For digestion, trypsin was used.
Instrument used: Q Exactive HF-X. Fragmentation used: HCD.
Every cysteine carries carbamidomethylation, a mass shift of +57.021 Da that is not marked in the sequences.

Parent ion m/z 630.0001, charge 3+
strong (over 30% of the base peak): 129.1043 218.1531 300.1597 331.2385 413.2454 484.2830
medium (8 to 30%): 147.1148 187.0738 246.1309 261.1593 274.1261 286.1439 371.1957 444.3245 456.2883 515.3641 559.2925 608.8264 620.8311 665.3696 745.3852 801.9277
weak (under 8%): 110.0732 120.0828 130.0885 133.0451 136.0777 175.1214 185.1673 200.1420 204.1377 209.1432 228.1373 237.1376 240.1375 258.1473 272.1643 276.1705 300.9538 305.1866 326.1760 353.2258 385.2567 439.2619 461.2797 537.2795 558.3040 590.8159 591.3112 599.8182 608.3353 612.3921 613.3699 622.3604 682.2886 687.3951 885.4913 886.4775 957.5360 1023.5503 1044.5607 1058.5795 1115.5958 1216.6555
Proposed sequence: ADVICITAGTAQKPGETR - high, 99%
Mods: only the fixed ones; Formula: C78H134N24O28S; Explained intensity: 21%; Backbone bonds with an ion: 10 of 17; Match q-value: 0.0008; Protein: L-lactate dehydrogenase (ldh, A0A2X0QQL6); Protein positions: 76-93; Organism: Brochothrix thermosphacta; Termini: one end was not made by the enzyme
Peaks accounted for: 133.0451 immonium C(cam), 175.1214 y1, 187.0738 b2, 258.1473 a3, 276.1705 y2, 286.1439 b3, 558.3040 y11^2+, 559.2925 y5, 599.8182 y12-H2O^2+, 608.8264 y12^2+, 665.3696 y13^2+, 745.3852 y14^2+, 801.9277 y15^2+, 1044.5607 y10, 1115.5958 y11, 1216.6555 y12